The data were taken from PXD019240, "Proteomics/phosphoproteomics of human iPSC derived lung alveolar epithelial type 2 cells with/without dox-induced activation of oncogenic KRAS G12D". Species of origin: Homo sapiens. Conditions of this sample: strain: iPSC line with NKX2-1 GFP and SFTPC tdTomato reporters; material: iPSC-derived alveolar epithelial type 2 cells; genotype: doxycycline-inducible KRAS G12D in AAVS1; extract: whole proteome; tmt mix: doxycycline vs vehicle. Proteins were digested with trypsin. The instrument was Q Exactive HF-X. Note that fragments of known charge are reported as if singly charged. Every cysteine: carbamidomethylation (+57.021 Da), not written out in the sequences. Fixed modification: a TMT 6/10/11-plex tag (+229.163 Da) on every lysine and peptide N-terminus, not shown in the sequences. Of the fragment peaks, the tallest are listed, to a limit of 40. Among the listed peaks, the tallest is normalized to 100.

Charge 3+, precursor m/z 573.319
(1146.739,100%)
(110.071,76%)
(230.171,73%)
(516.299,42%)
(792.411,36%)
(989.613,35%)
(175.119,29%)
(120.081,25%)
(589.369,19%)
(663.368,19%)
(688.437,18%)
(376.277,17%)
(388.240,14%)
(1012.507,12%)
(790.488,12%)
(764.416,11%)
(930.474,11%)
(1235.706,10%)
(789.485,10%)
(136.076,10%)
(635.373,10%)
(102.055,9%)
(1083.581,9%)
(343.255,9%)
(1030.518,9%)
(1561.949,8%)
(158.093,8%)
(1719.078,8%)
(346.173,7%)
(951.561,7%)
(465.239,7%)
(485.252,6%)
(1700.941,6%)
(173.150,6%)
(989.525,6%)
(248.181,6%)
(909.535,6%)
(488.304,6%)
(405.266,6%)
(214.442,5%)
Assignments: y(1) +R at 175.119 | y(5) at 589.369 | y(6) +V at 688.437 | y(7) +T at 789.485 | b(2) +SA at 388.240 | b(3) +Q at 516.299 | b(4) +F at 663.368 | b(5) +E at 792.411 | b(6)^2 +H at 465.239 | b(7) +T at 1030.518 | y(1)-17 at 158.093 | y(3)-17 at 346.173 | b(7)-18 at 1012.507 | a(3) at 488.304 | a(4) at 635.373 | a(5) at 764.416 | immonium E at 102.055 | immonium H at 110.071 | immonium F at 120.081 | whole tag at 230.171
Putative IDs:
  SAQFEHTVLITSR - 99%
Elemental formula: C73[13C]4H125N20[15N]O23
Monoisotopic mass: 1716.9362 Da
Bond coverage: 8 of 12
Precursor neutral mass: 1716.935 Da
Order not shown by the fragments: S1-A2, L9-S12